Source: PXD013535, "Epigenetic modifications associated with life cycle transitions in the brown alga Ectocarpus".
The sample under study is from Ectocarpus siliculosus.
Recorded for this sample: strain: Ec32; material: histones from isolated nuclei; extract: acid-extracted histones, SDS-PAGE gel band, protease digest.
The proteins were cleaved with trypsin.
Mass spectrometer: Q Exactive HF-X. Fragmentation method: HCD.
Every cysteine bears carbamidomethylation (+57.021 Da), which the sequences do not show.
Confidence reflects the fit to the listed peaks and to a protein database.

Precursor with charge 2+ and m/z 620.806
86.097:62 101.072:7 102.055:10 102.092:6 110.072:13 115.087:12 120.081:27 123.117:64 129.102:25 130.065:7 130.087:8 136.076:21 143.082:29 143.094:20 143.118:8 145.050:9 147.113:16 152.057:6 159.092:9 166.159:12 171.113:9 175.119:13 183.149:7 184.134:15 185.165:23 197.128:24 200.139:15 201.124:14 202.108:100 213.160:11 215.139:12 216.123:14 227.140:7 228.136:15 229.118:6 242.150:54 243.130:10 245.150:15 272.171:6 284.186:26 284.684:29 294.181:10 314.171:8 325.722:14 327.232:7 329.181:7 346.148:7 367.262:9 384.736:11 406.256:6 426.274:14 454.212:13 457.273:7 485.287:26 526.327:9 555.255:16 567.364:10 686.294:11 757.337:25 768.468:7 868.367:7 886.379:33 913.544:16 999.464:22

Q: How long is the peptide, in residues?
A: Length: 11 residues.

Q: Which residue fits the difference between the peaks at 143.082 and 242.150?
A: gap=99.068; residue=valine (V); residue mass=99.068

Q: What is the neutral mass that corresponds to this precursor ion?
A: It is 1239.597 Da, since (m/z − 1.00728) × 2 gives that value.

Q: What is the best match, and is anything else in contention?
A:
1) AAVLEAMTCFK (prob. 99%)

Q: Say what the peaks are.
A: 147.113 y1; 294.181 y2; 454.212 y3; 555.255 y4; 686.294 y5; 757.337 y6; 886.379 y7; 999.464 y8; 143.082 b2; 242.150 b3; 129.102 y1-H2O; 130.087 y1-NH3; 868.367 y7-H2O; 115.087 a2; 314.171 internal LEA; 86.097 imm L/I; 102.055 imm E; 120.081 imm F

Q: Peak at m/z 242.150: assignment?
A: m/z 242.150 is labelled b3, which refers to the first 3 residues (AAV), charge 1+.

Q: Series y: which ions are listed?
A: y1, y2, y3, y4, y5, y6, y7 and y8.